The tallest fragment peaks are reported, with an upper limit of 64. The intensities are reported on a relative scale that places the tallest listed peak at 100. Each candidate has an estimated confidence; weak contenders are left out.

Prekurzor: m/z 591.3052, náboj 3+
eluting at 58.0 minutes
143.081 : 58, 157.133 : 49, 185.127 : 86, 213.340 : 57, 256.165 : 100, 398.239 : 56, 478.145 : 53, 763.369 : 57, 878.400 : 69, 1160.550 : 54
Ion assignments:
  143.081 b2
  157.133 int. AI-CO
  185.127 int. AI
  256.165 b3
  398.239 b5
  763.369 y6
  878.400 y7
Possible sequences: {"AAIAALTGPQDEAEKMR": "90%"}
Chemical formula: C74H126N22O26S | Calculated mass: 1770.8934 Da | Error: +0.2 ppm | Backbone bonds with an ion: 5 of 16 | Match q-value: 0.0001 | Stretches of unproven order: L6-Q10, E12-R17

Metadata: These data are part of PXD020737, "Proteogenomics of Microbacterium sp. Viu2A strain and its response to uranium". Sample origin: Microbacterium sp. Recorded for this sample: strain: Viu2A. The digest was prepared with trypsin. Run on Q Exactive HF.